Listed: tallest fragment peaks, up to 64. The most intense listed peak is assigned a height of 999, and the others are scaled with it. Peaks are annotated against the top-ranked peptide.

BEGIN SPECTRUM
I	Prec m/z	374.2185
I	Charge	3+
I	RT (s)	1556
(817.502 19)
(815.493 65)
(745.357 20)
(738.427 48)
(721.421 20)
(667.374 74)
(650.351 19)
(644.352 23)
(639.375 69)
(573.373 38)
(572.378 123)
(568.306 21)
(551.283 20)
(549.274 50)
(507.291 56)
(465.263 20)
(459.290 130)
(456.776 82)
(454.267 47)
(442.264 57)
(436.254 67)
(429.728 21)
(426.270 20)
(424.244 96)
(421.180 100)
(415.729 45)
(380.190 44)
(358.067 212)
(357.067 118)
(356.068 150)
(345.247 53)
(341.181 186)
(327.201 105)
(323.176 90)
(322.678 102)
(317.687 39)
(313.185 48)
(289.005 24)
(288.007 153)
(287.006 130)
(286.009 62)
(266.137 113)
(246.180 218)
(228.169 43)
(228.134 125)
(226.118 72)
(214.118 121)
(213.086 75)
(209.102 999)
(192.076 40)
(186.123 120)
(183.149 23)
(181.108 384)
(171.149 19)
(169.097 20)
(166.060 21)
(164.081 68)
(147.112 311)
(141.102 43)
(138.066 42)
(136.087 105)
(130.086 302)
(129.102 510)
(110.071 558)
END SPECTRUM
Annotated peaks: 147.112 (y1 +K), 246.180 (y2 +V), 345.247 (y3 +V), 459.290 (y4 +N), 572.378 (y5 +L), 815.493 (y7 +DK), 456.776 (y8^2 +P), 209.102 (b2 +HA), 421.180 (b4 +PD), 549.274 (b5 +K), 129.102 (y1-18), 130.086 (y1-17), 228.169 (y2-18), 442.264 (y4-17), 266.137 (b5-18^2), 644.352 (b6-18), 322.678 (b6-18^2), 380.190 (b7-17^2), 429.728 (b8-17^2), 181.108 (a2), 141.102 (int(AP-28)), 169.097 (int(AP)), 186.123 (int(NV-28)), 213.086 (int(PD)), 214.118 (int(NV)), 228.134 (int(LN)), 313.185 (int(NVV)), 327.201 (int(LNV)), 341.181 (int(PDK)), 426.270 (int(LNVV)), 454.267 (int(PDKL)), 568.306 (int(PDKLN)), 667.374 (int(PDKLNV)), 110.071 (immonium H)
Peptide: HAPDKLNVVK
Chance of being right: 99%
Mass error: -5.7 ppm
Share of listed intensity explained: 74%
Backbone bonds with an ion: 8 of 9
Protein match: Alpha-parvin (PARVA, Q9NVD7)
Measured neutral mass: 1119.634 Da
Order not shown by the fragments: H1-A2

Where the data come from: Material from Homo sapiens was analysed. The spectra were recorded with HCD fragmentation.